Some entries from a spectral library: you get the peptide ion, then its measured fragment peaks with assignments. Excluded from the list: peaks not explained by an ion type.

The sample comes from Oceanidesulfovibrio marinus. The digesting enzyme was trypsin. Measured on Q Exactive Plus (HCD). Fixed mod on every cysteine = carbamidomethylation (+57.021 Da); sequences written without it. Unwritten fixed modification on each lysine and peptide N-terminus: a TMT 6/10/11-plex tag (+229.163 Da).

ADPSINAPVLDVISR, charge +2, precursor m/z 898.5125
175.119 11 y1
197.128 4 int. PV
230.170 21 intact tag
245.124 3 y2-NH3
273.212 4 a1
301.207 10 b1
310.212 3 int. PVL
416.233 100 b2
425.239 5 int. PVLD
474.303 24 y4
600.317 2 b4
685.406 2 a5
713.403 4 b5
827.446 6 b6
889.507 4 p-H2O 2+
890.004 6 p-H2O 2+ iso1
1083.616 4 y10
1322.712 6 b11
1380.784 36 y13
Estimated confidence: 99%

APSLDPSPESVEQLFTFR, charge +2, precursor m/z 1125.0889
175.119 9 y1
185.092 4 int. PS
230.170 31 intact tag
273.212 23 a1
301.207 68 b1
322.186 2 y2
413.202 13 int. PSLD
423.234 3 y3
485.291 5 b3
570.302 3 y4
570.380 4 a4
598.375 8 b4
713.402 100 b5
811.445 5 y6
897.486 4 b7
974.985 6 y17 2+
1116.080 4 p-H2O 2+
1352.682 5 y11
1439.718 2 y12
1536.767 49 y13
1651.794 3 y14
1948.963 7 y17
Estimated confidence: 99%

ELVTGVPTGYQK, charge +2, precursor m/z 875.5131
230.170 46 intact tag
331.217 7 a1
359.212 38 b1
376.275 29 y1
444.301 7 a2
472.296 39 b2
504.333 12 y2
543.370 6 a3
571.365 45 b3
672.412 20 b4
724.423 8 y4
729.434 35 b5
800.508 14 a6
828.502 68 b6
922.519 100 y6
1021.588 7 y7
1078.608 16 y8
1179.656 22 y9
1278.723 6 y10
1391.811 6 y11
Estimated confidence: 99%

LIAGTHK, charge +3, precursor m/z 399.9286
110.071 87 Imm-H
230.170 92 intact tag
257.170 77 y2 2+
343.254 28 b1
376.275 100 y1
393.925 27 p-H2O 3+
456.337 28 b2
513.334 29 y2
527.376 18 b3
584.397 42 b4
Estimated confidence: 99%